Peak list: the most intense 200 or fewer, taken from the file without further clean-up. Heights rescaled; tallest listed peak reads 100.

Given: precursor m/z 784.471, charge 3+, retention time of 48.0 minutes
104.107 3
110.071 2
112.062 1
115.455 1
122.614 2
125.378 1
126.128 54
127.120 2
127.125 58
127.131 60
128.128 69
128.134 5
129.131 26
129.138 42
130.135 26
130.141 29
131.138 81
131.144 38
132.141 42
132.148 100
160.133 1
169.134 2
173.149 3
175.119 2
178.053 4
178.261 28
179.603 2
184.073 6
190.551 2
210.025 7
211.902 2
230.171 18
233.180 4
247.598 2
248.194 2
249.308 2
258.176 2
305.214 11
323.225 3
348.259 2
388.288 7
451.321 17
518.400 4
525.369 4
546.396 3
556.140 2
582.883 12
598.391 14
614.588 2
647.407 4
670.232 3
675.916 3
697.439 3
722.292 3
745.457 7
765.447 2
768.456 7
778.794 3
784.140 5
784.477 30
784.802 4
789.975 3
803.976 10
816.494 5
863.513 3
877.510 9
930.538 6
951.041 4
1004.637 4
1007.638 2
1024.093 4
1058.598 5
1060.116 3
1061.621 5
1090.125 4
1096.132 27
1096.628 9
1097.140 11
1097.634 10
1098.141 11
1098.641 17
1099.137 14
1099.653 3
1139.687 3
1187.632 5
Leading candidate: [TMTpro]-KIAK[TMTpro]DEGANAFFK[TMTpro] (85%); K[TMTpro]IAK[TMTpro]DEGANAFFK[TMTpro] (15%)
Localization is not certain.
Calculated mass: 2350.3831 Da; Backbone bonds with an ion: 10 of 12; Source protein: ADP/ATP translocase 1 (Slc25a4, P48962); Protein positions: 260-272; Protein's organism: Mus musculus; Measured neutral mass: 2350.391 Da
Peak annotations under the best match:
126.13  reporter
127.12  reporter
127.13  reporter
127.13  reporter
128.13  reporter
128.13  reporter
129.13  reporter
129.14  reporter
130.14  reporter
130.14  reporter
131.14  reporter
131.14  reporter
132.14  reporter
132.15  reporter
305.21  cleaved tag
451.32  y1
518.40  a2
525.37  b4^2
546.40  b2
582.88  b5^2
598.39  y2
647.41  b6^2
675.92  b7^2
745.46  y3
768.46  b9^2
778.79  precursor-NH3^3
803.98  b10^2
816.49  y4
877.51  b11^2
930.54  y5
951.04  b12^2
1058.60  y7
1187.63  y8

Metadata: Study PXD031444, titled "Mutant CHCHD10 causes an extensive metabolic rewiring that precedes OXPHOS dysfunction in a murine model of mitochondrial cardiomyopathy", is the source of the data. In terms of species, the sample is from Mus musculus. Conditions of this sample: material: heart. Enzymatic digestion was performed using trypsin. The instrument in this experiment was Orbitrap Fusion Lumos; ions were fragmented by HCD.